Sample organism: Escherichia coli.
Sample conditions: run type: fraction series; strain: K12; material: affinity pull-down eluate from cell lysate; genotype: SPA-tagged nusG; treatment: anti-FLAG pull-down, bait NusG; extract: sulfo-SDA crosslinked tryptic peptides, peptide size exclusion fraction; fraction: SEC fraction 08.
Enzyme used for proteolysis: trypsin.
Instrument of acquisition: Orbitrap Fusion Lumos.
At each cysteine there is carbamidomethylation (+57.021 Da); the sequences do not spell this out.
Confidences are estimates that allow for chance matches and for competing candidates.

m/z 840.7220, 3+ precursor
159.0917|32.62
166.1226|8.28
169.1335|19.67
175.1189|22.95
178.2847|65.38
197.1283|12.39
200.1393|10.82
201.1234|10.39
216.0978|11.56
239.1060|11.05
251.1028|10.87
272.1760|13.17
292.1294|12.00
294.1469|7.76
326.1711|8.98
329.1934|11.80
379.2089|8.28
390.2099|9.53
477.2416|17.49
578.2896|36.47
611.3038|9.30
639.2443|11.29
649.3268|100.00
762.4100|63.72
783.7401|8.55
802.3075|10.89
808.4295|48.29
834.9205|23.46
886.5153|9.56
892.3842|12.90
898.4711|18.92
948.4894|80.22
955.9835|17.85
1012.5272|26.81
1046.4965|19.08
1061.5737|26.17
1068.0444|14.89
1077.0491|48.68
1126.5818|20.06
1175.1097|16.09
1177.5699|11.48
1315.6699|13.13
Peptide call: GAYEM[+15.9949]AYSQQENALWLATSQSR 99%
Modifications: oxidation on M5
Formula: C108H162N30O38S
Monoisotopic mass: 2519.1387 Da
Precursor error: +2.2 ppm
Backbone bonds with an ion: 11 of 21
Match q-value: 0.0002
From protein: Uncharacterized protein YncE (yncE, Q8X9X2)
Taxon: Escherichia coli
Neutral mass: 2519.144 Da
Order not shown by the fragments: G1-Y3, E4-A6, S8-A13, Q20-S21
Explained peaks: 175.12 (y1); 390.21 (y3); 477.24 (y4); 578.29 (y5); 649.33 (y6); 762.41 (y7); 948.49 (y8); 1061.57 (y9); 292.13 (b3); 639.24 (b6); 802.31 (b7); 216.10 (int(SQ)); 251.10 (int(YS)); 159.09 (immonium W)